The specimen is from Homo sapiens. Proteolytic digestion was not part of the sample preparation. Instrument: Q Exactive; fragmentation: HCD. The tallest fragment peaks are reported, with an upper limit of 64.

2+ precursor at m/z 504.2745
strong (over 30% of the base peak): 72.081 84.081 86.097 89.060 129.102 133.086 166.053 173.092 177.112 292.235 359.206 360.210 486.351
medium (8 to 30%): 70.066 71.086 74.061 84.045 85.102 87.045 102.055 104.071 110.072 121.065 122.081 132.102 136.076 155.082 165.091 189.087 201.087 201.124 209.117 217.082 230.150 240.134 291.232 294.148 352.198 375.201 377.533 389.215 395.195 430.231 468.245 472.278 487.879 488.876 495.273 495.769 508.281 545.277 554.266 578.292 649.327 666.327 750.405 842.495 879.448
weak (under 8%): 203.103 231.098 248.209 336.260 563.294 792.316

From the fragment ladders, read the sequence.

The precursor ion (m/z 504.2745, charge 2+) has a neutral mass of 1006.534 Da.

y series, C-terminal end first, starting from the mass of water plus a proton (19.018):
y1 166.053: +147.035 = M(+15.99)
y2 294.148: +128.095 = K
y3 395.195: +101.047 = T
y4 508.281: +113.086 = L/I
y6 750.405: +242.124 = tentatively E + L/I, or K + N, order unknown
y7 879.448: +129.043 = E
Taking the last y ion from MH+ leaves 128.09 = K

Together the steps give KE<242.124>LTKM(+15.99), with each open stretch written as its mass. L stands for leucine or isoleucine, which have the same mass.

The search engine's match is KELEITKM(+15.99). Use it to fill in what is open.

The gap of 242.124 is LE, calculated 242.127.
The peptide's calculated mass is 1006.537 Da.

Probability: 0.99
Labelled peaks: 74.061 -> imm T | 84.045 -> imm E-H2O | 84.081 -> imm K-NH3 | 86.097 -> imm L/I | 102.055 -> imm E | 166.053 -> y1 | 230.150 -> a2 | 240.134 -> b2-H2O | 294.148 -> y2 | 395.195 -> y3 | 472.278 -> precursor-CH4SO^2 | 495.273 -> precursor-H2O^2 | 508.281 -> y4 | 750.405 -> y6 | 842.495 -> b7 | 879.448 -> y7